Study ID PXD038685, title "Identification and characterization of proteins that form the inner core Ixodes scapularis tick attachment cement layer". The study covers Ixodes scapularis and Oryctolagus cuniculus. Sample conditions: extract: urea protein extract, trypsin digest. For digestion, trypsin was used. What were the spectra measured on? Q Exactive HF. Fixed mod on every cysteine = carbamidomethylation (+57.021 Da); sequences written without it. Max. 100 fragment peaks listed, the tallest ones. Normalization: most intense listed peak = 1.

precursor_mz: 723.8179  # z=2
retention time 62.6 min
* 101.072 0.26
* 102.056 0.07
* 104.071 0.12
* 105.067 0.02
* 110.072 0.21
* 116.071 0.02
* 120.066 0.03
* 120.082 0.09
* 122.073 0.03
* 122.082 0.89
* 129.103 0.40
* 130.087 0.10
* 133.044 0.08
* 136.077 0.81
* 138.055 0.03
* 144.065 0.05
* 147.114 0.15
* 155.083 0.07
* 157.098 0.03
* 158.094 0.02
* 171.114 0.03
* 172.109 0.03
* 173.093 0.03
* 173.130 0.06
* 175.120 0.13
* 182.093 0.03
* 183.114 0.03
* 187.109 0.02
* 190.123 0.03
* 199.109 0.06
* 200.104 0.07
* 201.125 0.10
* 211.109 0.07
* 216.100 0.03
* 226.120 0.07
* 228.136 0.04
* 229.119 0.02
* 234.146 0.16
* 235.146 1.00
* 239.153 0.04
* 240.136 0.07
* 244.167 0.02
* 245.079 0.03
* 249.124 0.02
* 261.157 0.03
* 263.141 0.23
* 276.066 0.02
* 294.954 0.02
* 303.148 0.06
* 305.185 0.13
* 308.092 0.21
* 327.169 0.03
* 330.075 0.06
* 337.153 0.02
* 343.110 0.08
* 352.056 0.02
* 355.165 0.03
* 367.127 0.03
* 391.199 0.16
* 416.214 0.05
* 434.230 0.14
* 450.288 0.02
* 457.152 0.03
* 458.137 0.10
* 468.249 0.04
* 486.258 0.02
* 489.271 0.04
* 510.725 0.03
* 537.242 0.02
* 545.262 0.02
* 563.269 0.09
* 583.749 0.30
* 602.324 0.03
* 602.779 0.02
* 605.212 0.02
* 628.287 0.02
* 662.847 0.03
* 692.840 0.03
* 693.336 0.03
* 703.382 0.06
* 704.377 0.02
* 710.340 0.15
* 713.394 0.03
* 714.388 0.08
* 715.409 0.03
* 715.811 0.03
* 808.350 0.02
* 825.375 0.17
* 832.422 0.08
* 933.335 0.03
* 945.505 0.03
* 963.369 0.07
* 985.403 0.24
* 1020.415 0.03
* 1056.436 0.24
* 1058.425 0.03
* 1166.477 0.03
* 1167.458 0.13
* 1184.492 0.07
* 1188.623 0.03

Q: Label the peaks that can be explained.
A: y1 +K (147.114), y2 +S (234.146), y3 +A (305.185), y4 +E (434.230), y5 +E (563.269), y6 +F (710.340), y7 +D (825.375), y8 +C (985.403), y9 +A (1056.436), y10 +Q (1184.492), b2 +YV (263.141), b3 +Q (391.199), y1-H2O (129.103), y1-NH3 (130.087), y4-H2O (416.214), y5-H2O (545.262), y7-NH3 (808.350), y10-H2O (1166.477), y10-NH3 (1167.458), y10-H2O++ (583.749), a2 (235.146), QA-CO internal (172.109), QA internal (200.104), VQ internal (228.136), CD internal (276.066), Imm-Q (101.072), Imm-E (102.056), Imm-F (120.082), Imm-C(cam) (133.044), Imm-Y (136.077)

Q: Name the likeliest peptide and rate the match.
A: YVQACDFEEASK
Estimated confidence: very strong, 99%

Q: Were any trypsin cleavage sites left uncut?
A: No missed sites.

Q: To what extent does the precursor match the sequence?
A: Theory gives m/z 723.8139; the error is then +5.5 ppm.